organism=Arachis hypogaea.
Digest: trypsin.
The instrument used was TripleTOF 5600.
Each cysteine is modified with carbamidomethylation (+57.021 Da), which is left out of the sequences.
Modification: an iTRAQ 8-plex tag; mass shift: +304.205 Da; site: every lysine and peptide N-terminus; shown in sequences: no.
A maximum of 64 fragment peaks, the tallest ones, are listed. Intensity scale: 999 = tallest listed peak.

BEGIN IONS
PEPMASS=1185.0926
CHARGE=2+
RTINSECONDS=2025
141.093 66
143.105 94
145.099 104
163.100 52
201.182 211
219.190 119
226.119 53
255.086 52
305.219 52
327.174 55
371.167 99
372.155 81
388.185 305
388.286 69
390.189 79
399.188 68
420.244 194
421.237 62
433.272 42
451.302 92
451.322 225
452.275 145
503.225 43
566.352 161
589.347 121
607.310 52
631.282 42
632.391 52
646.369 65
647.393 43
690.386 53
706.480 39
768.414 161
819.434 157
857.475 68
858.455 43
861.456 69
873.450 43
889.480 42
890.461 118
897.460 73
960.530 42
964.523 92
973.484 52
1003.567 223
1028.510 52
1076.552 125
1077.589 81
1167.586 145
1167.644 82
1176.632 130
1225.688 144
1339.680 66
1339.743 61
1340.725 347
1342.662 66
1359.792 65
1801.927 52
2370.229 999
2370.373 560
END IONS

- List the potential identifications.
  * FHTEALNELLESDDK [secure, 99%]

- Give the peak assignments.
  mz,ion
305.219,whole tag
451.322,y1+
452.275,b1+
566.352,y2+
589.347,b2+
690.386,b3+
768.414,y4+
819.434,b4+
890.461,b5+
897.460,y5+
1003.567,b6+
1176.632,precursor-NH3++

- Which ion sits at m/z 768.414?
  The m/z 768.414 peak is y4+, meaning the last 4 residues (SDDK), charge 1+.

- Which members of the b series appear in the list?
  b1, b2, b3, b4, b5 and b6.

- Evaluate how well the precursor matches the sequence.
  Referenced to the computed m/z of 1185.1259, the error is -28.1 ppm.

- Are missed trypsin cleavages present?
  Missed sites: 0.